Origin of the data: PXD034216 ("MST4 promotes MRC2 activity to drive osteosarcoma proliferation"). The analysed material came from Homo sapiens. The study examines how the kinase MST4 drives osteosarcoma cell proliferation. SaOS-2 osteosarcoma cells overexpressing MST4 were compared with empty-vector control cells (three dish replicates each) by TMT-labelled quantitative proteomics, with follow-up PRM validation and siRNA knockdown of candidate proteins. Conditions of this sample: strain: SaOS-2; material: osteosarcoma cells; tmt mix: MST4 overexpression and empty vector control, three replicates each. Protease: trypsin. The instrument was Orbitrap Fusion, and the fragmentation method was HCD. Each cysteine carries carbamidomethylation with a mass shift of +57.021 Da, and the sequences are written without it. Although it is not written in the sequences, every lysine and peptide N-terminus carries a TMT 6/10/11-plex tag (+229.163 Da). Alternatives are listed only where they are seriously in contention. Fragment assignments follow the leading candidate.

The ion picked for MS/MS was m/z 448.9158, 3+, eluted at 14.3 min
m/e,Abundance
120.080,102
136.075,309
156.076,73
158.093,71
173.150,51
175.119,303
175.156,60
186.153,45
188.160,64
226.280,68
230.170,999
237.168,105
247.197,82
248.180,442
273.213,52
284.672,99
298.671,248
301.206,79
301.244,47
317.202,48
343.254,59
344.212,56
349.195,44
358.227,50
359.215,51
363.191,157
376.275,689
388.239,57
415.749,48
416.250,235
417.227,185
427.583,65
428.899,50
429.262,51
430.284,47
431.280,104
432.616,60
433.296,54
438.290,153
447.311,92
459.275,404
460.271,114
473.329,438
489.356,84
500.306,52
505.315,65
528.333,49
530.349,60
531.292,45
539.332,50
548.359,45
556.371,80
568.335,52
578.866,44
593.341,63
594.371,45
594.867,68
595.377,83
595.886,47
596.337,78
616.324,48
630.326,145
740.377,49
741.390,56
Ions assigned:
y1 376.275
y2 473.329
y2(2+) 237.168
b2 388.239
b3 459.275
b4 596.337
b4(2+) 298.671
b5(2+) 363.191
a3 431.280
p-CH4SO(3+) 427.583
whole tag 230.170
Leading candidate: GTAHEM[Oxidation]PK 98%
Monoisotopic mass: 1343.7273 Da | Error: -1.3 ppm | Intensity explained: 42% | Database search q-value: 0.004 | Protein match: Kinesin-like protein KIF3B (KIF3B, O15066) | Taxon: Homo sapiens | Observed mass: 1343.726 Da | Order not shown by the fragments: G1-T2